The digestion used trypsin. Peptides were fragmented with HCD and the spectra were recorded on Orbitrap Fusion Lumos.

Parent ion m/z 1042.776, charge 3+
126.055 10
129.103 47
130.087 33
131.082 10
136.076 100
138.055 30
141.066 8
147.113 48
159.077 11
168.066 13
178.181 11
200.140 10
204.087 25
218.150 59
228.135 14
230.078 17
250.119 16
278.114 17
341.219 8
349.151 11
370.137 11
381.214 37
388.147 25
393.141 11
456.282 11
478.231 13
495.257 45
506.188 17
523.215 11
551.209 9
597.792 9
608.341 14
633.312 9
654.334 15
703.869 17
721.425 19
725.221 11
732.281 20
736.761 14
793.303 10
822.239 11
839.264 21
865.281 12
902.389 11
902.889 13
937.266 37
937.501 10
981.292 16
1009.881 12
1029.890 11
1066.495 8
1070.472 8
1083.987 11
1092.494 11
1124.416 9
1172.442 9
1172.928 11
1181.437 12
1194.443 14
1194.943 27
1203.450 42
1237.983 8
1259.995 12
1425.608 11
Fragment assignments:
147.113,y1
218.150,y2
381.214,y3
495.257,y4
608.341,y5
721.425,y6
937.501,y8
159.077,b2
388.147,b4
551.209,b5
981.292,b8
1029.890,b18^2+
1203.450,b21^2+
1259.995,b22^2+
129.103,y1-18
130.087,y1-17
200.140,y2-18
478.231,y4-17
633.312,y11-18^2+
141.066,b2-18
370.137,b4-18
1194.443,b21-18^2+
1194.943,b21-17^2+
131.082,a2
523.215,a5
228.135,IN internal
230.078,ND internal
250.119,YN-28 internal
278.114,YN internal
341.219,LIN internal
349.151,NYA internal
393.141,NDY internal
136.076,imm(Y)
Candidates:
#1 GTNDYYNDPNGNHLTESQMTDLINYAK and a calcium ion in place of two protons (+37.947 Da), position not fixed by the fragments (confidence 40%)
#2 something else (confidence 60%)
Neutral mass: 3125.306 Da